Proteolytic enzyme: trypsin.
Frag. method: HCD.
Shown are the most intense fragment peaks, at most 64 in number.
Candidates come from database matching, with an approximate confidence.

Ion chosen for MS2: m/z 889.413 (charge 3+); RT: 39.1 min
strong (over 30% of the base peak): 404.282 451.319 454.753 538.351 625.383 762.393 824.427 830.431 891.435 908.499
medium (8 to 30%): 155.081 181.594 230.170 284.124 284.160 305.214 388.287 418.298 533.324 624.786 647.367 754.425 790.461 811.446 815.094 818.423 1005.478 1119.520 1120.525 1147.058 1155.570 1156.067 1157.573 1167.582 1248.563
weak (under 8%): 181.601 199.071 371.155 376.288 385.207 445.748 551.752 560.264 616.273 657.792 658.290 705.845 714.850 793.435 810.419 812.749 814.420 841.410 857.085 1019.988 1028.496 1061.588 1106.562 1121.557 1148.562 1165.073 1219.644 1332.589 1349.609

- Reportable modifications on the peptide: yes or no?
  Yes, report a TMTpro tag on the N-terminus, phosphorylation on S11 and a TMTpro tag on K18.

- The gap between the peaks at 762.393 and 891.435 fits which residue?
  The gap comes to 129.042. The residue that fits is glutamate (E), residue mass 129.043.

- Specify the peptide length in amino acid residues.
  It contains 18 residues.

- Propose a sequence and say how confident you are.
  1. [+304.2071]-VENDENNETLS[+79.9663]EPGESSK[+304.2071]: confident, 99%

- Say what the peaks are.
  - int. PG, 155.081
- int. EPG, 284.124
- tag ion, 305.214
- int. PGES, 371.155
- a(1)+, 376.288
- b(1)+, 404.282
- y(6)-H2O++, 445.748
- y(1)+, 451.319
- y(6)++, 454.753
- b(2)+, 533.324
- y(2)+, 538.351
- y(3)+, 625.383
- b(3)+, 647.367
- y(4)+, 754.425
- b(4)+, 762.393
- y(5)-H2O+, 793.435
- y(5)+, 811.446
- b(5)+, 891.435
- y(6)+, 908.499
- b(6)+, 1005.478
- y(8)-H3PO4+, 1106.562
- b(7)+, 1119.520
- b(7)+ isotope, 1120.525
- y(9)-H3PO4+, 1219.644
- b(8)+, 1248.563
- b(9)-NH3+, 1332.589
- b(9)+, 1349.609

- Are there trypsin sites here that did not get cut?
  None were missed.